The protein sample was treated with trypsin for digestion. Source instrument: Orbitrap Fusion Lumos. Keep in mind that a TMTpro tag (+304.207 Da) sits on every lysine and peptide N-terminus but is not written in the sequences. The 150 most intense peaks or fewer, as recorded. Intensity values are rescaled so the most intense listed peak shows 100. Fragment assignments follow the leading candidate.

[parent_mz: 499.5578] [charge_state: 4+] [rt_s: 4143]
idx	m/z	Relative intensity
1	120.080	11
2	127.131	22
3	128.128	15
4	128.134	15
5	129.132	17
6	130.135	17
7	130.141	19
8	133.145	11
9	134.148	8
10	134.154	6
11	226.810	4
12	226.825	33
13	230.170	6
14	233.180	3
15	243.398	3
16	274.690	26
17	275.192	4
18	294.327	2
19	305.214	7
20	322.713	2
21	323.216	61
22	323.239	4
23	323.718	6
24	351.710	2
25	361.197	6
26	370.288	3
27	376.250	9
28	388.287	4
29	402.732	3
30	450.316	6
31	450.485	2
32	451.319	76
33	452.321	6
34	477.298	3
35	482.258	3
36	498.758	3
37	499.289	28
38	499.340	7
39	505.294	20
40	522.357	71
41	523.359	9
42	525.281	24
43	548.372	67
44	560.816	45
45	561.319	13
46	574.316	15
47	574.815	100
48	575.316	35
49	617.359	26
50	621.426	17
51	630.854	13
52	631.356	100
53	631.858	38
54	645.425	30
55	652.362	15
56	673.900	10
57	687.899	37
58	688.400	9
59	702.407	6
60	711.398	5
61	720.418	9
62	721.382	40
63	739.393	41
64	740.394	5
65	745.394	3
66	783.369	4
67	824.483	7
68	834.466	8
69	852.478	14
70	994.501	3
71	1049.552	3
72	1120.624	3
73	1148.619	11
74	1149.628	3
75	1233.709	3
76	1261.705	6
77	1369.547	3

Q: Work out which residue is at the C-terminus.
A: K, lysine.

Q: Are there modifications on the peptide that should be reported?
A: None.

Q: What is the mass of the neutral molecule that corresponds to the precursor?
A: 1994.202 Da [(m/z − 1.00728) × 4].

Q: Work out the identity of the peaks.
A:
y1 +K 451.319
y2 +A 522.357
y3 +V 621.426
b4++ 402.732
b7 +TSG 1049.552
b7++ 525.281
b8 +V 1148.619
b8++ 574.815
b9 +L 1261.705
b9++ 631.356
b10++ +L 687.899
a8 1120.624
a9 1233.709
tag ion 305.214
tag reporter 127.131
tag reporter 128.128
tag reporter 128.134
tag reporter 129.132
tag reporter 130.135
tag reporter 130.141
tag reporter 133.145
tag reporter 134.148
tag reporter 134.154
y1 M+1 452.321
y2 M+1 523.359
b8++ M+1 575.316
b9++ M+1 631.858
b10++ M+1 688.400
b8 M+1 1149.628

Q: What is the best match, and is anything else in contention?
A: LDRDTSGVLLVAK (0.99)
Probably co-isolated: AEFSLPPK (3+, m/z 499.64): b2 505.294, y2 548.372, y3 645.425, b3 652.362, b4 739.393, b5 852.478